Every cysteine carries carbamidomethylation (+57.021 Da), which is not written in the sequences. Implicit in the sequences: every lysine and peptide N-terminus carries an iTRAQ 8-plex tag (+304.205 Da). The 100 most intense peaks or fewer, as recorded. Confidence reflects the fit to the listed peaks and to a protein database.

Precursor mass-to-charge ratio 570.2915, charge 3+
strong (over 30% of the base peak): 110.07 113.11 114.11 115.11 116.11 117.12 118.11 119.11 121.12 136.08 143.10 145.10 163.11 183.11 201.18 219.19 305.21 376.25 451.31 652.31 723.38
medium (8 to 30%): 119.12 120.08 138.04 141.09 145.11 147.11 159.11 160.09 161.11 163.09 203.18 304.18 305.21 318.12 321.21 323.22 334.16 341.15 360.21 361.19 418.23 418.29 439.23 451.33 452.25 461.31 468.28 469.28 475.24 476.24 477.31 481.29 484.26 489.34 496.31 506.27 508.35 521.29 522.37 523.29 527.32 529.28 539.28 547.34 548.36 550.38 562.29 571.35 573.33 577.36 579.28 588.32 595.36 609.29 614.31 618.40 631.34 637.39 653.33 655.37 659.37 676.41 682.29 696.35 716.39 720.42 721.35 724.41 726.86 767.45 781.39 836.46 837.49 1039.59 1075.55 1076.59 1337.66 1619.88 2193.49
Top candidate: AM(ox)EALYDSGK - 0.98
Error: -25.5 ppm
Intensity explained: 36%
Bond coverage: 7 of 9
Precursor neutral mass: 1707.853 Da
Order not fixed by the main ion series: E3-A4, Y6-D7
Annotation: 113.11 -> reporter, 114.11 -> reporter, 115.11 -> reporter, 116.11 -> reporter, 117.12 -> reporter, 118.11 -> reporter, 119.11 -> reporter, 119.12 -> reporter, 121.12 -> reporter, 136.08 -> imm. Y, 305.21 -> whole tag, 376.25 -> b(1), 451.31 -> y(1), 508.35 -> y(2), 523.29 -> b(2), 577.36 -> y(3)-H2O, 595.36 -> y(3), 659.37 -> b(4)-CH4SO, 723.38 -> b(4), 836.46 -> b(5), 1039.59 -> y(7)-H2O

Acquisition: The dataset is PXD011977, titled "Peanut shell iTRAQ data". The origin of the sample is Arachis hypogaea. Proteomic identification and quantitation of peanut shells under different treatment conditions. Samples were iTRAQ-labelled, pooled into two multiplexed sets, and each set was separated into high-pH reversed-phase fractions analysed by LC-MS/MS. For digestion, trypsin was used. Acquired on TripleTOF 5600.